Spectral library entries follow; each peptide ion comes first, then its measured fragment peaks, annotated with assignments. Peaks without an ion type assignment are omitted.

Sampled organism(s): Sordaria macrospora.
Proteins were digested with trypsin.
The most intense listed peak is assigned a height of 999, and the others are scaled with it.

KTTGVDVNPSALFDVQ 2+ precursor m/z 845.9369
130.050	448	y1-NH3
147.076	999	y1
157.133	18	int AL-CO
185.129	77	int AL
187.108	93	int VD-CO
215.103	52	int VD
229.118	41	y2-NH3
233.166	24	int LF-CO
238.119	46	int PSA-H2O
246.145	481	y2
256.129	73	int PSA
261.160	50	int LF
263.103	106	int FD
329.145	48	int DVN
331.198	34	b3
359.193	15	int TTGV
361.171	70	y3
369.213	82	int PSAL
370.169	27	int NPSA
373.173	31	int TGVD
376.186	272	int LFD
459.291	14	a5
469.278	24	b5-H2O
475.255	66	int LFDV
487.288	221	b5
491.252	123	b10-H2O++
500.264	21	b10++
508.242	103	y4
516.279	37	int PSALF
526.771	206	b11-H2O++
535.777	115	b11++
583.312	38	b12-H2O++
592.318	115	b12++
602.308	163	b6
621.323	49	y5
631.310	344	int PSALFD
683.374	44	b7-H2O
701.383	294	b7
723.363	18	b14++
797.412	26	b8-H2O
798.395	123	b8-NH3
815.425	593	b8
876.444	147	y8
981.493	41	b10-H2O
999.514	131	b10
1052.536	103	b11-H2O
1053.523	26	b11-NH3
1070.548	879	b11
1155.630	40	a12
1183.631	496	b12
1312.690	21	b13-H2O
1330.699	161	b13
1445.721	449	b14
1544.782	162	b15
Estimated probability: 99%